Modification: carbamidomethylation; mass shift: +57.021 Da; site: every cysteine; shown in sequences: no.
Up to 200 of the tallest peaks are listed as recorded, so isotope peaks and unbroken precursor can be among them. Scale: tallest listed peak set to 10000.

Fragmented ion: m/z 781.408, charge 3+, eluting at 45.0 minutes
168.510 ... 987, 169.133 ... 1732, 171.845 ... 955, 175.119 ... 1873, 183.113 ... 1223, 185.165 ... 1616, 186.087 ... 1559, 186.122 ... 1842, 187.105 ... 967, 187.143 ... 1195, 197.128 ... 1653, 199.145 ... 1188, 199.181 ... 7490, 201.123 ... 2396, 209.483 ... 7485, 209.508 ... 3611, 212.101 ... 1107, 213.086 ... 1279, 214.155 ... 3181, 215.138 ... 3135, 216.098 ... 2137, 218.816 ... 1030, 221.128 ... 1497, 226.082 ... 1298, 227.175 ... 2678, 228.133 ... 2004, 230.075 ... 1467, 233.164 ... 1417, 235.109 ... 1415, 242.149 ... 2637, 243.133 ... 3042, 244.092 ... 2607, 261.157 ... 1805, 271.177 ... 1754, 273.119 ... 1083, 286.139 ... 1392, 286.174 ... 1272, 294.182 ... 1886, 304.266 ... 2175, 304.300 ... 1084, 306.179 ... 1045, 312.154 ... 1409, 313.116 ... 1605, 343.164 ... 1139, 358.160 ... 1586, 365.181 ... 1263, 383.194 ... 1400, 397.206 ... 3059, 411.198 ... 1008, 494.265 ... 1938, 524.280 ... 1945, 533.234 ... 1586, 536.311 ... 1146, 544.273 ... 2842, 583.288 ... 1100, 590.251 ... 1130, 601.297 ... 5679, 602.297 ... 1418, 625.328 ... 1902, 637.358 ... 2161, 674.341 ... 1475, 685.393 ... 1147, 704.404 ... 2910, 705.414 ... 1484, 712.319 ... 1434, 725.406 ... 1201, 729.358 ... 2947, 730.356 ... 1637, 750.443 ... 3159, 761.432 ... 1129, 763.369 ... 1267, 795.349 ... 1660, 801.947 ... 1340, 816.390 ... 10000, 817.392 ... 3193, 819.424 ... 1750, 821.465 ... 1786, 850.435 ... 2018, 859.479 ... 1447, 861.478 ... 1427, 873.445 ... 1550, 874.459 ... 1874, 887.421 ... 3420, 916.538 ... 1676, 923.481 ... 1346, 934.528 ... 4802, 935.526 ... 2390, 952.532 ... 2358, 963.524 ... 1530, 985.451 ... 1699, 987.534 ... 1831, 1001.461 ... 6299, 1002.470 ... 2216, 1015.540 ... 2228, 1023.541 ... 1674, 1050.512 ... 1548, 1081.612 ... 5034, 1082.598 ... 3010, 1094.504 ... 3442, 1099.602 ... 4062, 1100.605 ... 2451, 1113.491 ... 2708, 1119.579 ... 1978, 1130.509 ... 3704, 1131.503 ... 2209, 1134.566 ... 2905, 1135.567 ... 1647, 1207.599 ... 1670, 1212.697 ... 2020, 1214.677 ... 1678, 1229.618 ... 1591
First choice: IITTAHLTTFLENASQGFSYK, probability 99%
Molecular formula: C107H164N26O33 | Share of listed intensity explained: 40% | Bond coverage: 13 of 20 | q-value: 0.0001 | Species: Toxoplasma gondii | Neutral mass: 2341.202 Da | Order not fixed by the main ion series: T3-H6, S19-K21
Annotated peaks: a2 199.181, b2 227.175, NAS internal 273.119, y6^2+ 365.181, y3 397.206, TTAH internal 411.198, y4 544.273, y5-18 583.288, y5 601.297, y5 13C 602.297, b6 637.358, y6-17 712.319, y6 729.358, y6 13C 730.356, b7 750.443, y7 816.390, y7 13C 817.392, y8 887.421, b9-18 934.528, b9-18 13C 935.526, b9 952.532, y9 1001.461, y9 13C 1002.470, b10-18 1081.612, b10 1099.602, b10 13C 1100.605, y10-17 1113.491, y10 1130.509, y10 13C 1131.503, b11 1212.697

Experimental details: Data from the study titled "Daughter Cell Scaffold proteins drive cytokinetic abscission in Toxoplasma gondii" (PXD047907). Sample species: Toxoplasma gondii GT1. Conditions of this sample: material: tachyzoites. Digested with trypsin. Run on Q Exactive.